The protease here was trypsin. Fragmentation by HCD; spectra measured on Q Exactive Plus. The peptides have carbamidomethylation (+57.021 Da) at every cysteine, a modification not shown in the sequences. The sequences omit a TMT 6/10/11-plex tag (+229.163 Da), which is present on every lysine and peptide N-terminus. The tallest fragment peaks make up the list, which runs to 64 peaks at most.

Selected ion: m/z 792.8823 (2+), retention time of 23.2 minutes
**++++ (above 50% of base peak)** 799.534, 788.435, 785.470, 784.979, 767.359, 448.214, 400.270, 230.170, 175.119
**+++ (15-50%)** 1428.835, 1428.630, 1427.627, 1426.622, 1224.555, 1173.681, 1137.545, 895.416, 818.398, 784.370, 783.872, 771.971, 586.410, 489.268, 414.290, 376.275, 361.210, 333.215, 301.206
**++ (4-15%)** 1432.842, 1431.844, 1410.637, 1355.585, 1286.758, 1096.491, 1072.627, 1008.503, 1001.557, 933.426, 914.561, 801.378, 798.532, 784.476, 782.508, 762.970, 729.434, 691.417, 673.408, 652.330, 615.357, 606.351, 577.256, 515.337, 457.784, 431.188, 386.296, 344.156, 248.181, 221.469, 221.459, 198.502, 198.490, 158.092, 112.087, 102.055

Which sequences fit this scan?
{"MQYDQLESGER": "99%"}

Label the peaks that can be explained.
175.119 -> y1 | 448.214 -> y4 | 577.256 -> y5 | 818.398 -> y7 | 933.426 -> y8 | 1096.491 -> y9 | 361.210 -> b1 | 489.268 -> b2 | 652.330 -> b3 | 767.359 -> b4 | 895.416 -> b5 | 1008.503 -> b6 | 1137.545 -> b7 | 1410.637 -> b10 | 158.092 -> y1-NH3 | 344.156 -> y3-NH3 | 431.188 -> y4-NH3 | 801.378 -> y7-NH3 | 333.215 -> a1 | 783.872 -> precursor-H2O++ | 784.370 -> precursor-NH3++ | 102.055 -> immonium E | 112.087 -> immonium R-NH3 | 230.170 -> cleaved tag

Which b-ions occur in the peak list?
b1, b2, b3, b4, b5, b6, b7 and b10.